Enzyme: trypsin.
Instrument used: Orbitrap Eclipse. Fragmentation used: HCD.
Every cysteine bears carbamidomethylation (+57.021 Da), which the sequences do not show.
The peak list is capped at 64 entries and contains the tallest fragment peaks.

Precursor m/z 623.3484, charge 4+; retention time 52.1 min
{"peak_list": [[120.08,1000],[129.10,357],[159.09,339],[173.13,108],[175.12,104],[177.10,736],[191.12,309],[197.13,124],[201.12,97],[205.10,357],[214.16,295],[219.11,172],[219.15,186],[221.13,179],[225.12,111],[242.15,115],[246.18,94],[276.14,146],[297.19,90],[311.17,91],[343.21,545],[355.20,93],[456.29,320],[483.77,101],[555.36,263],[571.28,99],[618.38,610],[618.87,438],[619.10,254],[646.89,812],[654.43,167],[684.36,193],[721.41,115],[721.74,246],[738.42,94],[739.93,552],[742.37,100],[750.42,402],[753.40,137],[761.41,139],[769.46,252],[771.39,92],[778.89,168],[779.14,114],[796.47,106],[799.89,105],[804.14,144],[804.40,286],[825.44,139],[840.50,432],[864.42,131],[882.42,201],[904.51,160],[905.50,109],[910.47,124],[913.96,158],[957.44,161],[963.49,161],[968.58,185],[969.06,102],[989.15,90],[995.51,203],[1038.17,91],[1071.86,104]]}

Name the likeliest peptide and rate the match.
QLSPEKSEIWGPGLKADVVLPAR
Posterior probability: 0.99
Close rivals: none

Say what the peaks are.
m/z 646.89: y13++
m/z 618.38: y12++
m/z 739.93: y14++
m/z 343.21: y3+
m/z 840.50: y8+
m/z 750.42: y21+++
m/z 159.09: immonium W
m/z 456.29: y4+
m/z 214.16: a2+
m/z 555.36: y5+
m/z 619.10: precursor-NH3++++
m/z 769.46: y7+
m/z 721.74: y20+++ iso1
m/z 995.51: b9-NH3+
m/z 882.42: b8-NH3+
m/z 684.36: internal PEKSEI
m/z 654.43: y6+
m/z 904.51: y17++
m/z 753.40: b14-NH3++
m/z 910.47: b17-NH3++
m/z 721.41: y20+++
m/z 242.15: b2+
m/z 225.12: b2-NH3+
m/z 173.13: internal LS-CO
m/z 796.47: y15++
m/z 175.12: y1+
m/z 571.28: internal PEKSE
m/z 201.12: internal LS
m/z 355.20: internal PEK
m/z 311.17: b3-H2O+

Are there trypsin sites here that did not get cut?
2 missed: after K6 and K15.

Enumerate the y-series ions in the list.
y1, y3, y4, y5, y6, y7, y8, y12, y13, y14, y15, y17, y20 and y21.

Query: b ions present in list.
b2.

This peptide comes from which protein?
Protein O-glucosyltransferase 2 (POGLUT2, Q6UW63), residues 26 to 48.